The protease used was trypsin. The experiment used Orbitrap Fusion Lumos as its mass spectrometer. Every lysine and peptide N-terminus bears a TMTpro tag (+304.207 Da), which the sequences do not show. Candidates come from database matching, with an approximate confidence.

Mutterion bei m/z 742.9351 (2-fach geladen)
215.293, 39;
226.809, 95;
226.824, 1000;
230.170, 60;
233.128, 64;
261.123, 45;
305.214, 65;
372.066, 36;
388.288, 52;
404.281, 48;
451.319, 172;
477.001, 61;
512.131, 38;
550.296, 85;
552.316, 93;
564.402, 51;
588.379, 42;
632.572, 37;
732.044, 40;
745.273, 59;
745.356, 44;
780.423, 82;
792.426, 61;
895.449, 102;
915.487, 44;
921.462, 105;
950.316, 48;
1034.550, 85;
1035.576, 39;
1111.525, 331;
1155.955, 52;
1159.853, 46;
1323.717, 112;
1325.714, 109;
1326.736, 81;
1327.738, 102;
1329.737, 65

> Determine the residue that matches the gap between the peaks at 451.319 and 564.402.
For a gap of 113.083, the match is leucine or isoleucine (L/I), with residue mass 113.084.

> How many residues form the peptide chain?
Number of residues: 7.

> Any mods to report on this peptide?
None to report.

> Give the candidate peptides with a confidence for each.
MNIEELK
Probability: 90%

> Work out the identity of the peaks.
cleaved tag 305.214, y1 451.319, b2 550.296, y2 564.402, b4 792.426, b5 921.462, b6 1034.550

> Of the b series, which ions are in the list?
b2, b4, b5 and b6.

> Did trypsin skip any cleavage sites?
Count: 0.

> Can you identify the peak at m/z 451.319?
m/z 451.319, ion y1, the last residue (K), charge 1+.

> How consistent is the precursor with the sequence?
Against the calculated m/z of 742.9355, the error is -0.6 ppm.